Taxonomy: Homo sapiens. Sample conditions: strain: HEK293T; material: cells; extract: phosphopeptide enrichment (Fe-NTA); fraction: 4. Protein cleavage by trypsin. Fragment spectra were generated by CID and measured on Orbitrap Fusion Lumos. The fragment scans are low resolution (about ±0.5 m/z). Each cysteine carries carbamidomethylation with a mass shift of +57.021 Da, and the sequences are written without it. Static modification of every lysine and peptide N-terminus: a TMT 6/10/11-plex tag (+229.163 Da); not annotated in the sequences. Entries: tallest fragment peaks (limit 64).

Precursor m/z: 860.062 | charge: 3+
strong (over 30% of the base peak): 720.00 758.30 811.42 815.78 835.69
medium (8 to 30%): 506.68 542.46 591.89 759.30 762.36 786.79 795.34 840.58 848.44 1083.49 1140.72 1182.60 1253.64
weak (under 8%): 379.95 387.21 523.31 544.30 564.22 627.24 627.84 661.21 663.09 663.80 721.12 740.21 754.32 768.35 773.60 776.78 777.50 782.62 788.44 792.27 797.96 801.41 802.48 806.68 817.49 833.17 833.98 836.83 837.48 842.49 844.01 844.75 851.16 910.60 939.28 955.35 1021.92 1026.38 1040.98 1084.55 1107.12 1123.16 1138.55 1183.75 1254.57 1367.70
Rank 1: YLSM[Oxidation]SQGAVANANST[Phospho]PPPYER
P(correct): 70%
Other candidates: YLSM[Oxidation]SQGAVANANS[Phospho]TPPPYER 30%
These differ only in where the modification sits.
Precursor neutral mass: 2577.164 Da
Assignments for the leading candidate:
564.22,y4
661.21,y5
758.30,y6
939.28,y7
1026.38,y8
1140.72,y9
955.35,b6
1083.49,b8
542.46,b8(2+)
1182.60,b9
591.89,b9(2+)
1253.64,b10
1367.70,b11
720.00,b12(2+)
811.42,b14-H2O(2+)
910.60,b16-H3PO4(2+)
759.30,y6 13C
1084.55,b8 13C
1183.75,b9 13C
1254.57,b10 13C